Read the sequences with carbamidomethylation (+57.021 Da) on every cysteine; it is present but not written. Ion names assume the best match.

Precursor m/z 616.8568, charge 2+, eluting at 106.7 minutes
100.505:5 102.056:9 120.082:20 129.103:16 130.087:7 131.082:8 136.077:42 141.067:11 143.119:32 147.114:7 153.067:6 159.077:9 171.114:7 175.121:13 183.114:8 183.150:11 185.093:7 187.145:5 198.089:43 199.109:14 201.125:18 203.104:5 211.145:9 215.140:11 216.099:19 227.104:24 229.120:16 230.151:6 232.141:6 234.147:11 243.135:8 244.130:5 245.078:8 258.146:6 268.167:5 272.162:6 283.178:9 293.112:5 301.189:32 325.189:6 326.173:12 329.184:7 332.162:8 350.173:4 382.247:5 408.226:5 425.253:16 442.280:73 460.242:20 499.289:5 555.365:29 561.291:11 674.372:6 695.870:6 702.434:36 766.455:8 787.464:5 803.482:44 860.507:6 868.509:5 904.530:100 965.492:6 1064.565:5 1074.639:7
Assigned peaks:
175.121  y1
232.141  y2
442.280  y4
555.365  y5
702.434  y6
803.482  y7
904.530  y8
1074.639  y10
159.077  b2
216.099  b3
329.184  b4
425.253  y4-NH3
141.067  b2-H2O
198.089  b3-H2O
131.082  a2
301.189  a4
143.119  internal-GI-CO
171.114  internal-GI
183.150  internal-IP-CO
185.093  internal-TT-H2O
187.145  internal-IT-CO
203.104  internal-TT
211.145  internal-IP
215.140  internal-IT
258.146  internal-SGI
268.167  internal-PIG
272.162  internal-GIT
332.162  internal-TTF-H2O
350.173  internal-TTF
120.082  F immonium
Assignment: ASGITTFIPIGR
Estimated confidence: secure
Not ruled out: none
Monoisotopic mass: 1231.6925 Da | Error: +5.3 ppm | Stretches of unproven order: A1-S2, P9-I10

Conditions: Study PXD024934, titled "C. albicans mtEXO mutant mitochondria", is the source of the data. The biological source of the sample is Candida albicans. The sample: material: isolated mitochondria; extract: FASP trypsin digest. Protein cleavage by trypsin. Instrument used: LTQ Orbitrap Elite. Fragmentation used: HCD.